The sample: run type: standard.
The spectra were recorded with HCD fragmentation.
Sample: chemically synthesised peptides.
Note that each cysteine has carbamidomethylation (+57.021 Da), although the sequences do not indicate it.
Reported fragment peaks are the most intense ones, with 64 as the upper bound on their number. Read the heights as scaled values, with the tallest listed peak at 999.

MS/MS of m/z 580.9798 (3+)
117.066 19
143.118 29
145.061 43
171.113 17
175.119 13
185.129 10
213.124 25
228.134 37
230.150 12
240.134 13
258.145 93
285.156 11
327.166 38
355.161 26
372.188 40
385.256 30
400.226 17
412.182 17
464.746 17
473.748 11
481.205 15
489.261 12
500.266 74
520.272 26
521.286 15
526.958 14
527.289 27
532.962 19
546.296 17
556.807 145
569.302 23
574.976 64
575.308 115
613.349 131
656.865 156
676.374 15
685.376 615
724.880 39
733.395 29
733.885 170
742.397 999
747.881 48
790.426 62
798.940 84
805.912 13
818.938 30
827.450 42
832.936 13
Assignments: {"y1 +R": 175.119, "y3 +PL": 385.256, "y6²⁺ +REE": 400.226, "y7²⁺ +E": 464.746, "y8²⁺ +A": 500.266, "y9²⁺ +L": 556.807, "y10²⁺ +I": 613.349, "y11²⁺ +S": 656.865, "y12²⁺ +G": 685.376, "y14²⁺ +LN": 798.940, "y14³⁺": 532.962, "y15²⁺ +G": 827.450, "b2 +SG": 145.061, "b3 +L": 258.145, "b4 +N": 372.188, "y12-H2O²⁺": 676.374, "y13-H2O²⁺": 733.395, "y13-NH3²⁺": 733.885, "y14-NH3²⁺": 790.426, "y15-NH3²⁺": 818.938, "b3-H2O": 240.134, "b4-NH3": 355.161, "b5-NH3": 412.182, "a2": 117.066, "a3": 230.150, "precursor-H2O³⁺": 574.976, "precursor-NH3³⁺": 575.308, "internal GL-CO": 143.118, "internal GL": 171.113, "internal LA": 185.129, "internal LN": 228.134, "internal GLN": 285.156}
Best hit: SGLNGSILAEREEPLR
Confidence in the match: confident
Other contenders: none
Modifications: none
Cleavages seen: 12 of 15
Neutral mass: 1739.918 Da
Residues whose order the peaks leave open: R11-E13, P14-L15